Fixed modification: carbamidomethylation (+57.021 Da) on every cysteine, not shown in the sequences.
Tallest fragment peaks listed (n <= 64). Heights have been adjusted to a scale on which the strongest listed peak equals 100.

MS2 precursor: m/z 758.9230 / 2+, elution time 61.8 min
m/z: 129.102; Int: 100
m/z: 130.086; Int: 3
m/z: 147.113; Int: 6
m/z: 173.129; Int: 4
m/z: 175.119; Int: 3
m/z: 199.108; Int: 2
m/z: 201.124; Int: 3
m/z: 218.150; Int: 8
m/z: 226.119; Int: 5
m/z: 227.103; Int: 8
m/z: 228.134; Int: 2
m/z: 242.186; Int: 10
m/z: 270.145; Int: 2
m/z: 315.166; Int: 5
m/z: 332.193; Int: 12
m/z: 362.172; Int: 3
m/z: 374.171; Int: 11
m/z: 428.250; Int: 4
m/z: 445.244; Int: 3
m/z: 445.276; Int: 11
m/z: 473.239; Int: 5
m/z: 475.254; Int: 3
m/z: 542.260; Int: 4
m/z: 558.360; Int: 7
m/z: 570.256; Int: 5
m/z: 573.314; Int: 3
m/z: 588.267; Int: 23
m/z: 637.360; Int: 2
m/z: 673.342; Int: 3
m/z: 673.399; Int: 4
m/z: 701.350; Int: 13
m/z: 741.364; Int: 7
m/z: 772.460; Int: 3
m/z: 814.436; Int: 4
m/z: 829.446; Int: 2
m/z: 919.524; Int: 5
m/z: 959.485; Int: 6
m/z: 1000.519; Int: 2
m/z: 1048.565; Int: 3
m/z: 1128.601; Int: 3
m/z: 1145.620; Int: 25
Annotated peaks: 147.11 y1 | 218.15 y2 | 332.19 y3 | 445.28 y4 | 558.36 y5 | 772.46 y7 | 919.52 y8 | 1048.57 y9 | 1145.62 y10 | 573.31 y10++ | 637.36 y11++ | 959.49 b8 | 129.10 y1-H2O | 130.09 y1-NH3 | 201.12 y2-NH3 | 315.17 y3-NH3 | 428.25 y4-NH3 | 1128.60 y10-NH3 | 226.12 b2-H2O | 362.17 int FVD | 374.17 int PEF | 473.24 int PEFV | 475.25 int FVDI | 588.27 int PEFVD | 701.35 int PEFVDI
Proposed peptide: [Carbamyl]-SLKPEFVDIINAK
Estimated confidence: secure
Modified residues: carbamylation on the N-terminus; Elemental formula: C69H113N17O21; Theoretical neutral mass: 1515.8297 Da; Explained intensity: 80%; Source protein: Triosephosphate isomerase (TPI1, P60174); Position in protein: 236-248

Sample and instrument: The sample is from Homo sapiens. The sample: clinical group: histologically normal; time: adult; material: CD4+ T cells; extract: basic reversed-phase peptide fractionation; method: basic reversed-phase fractionation, LTQ Orbitrap Elite; fraction: 19. Spectra were acquired by HCD fragmentation.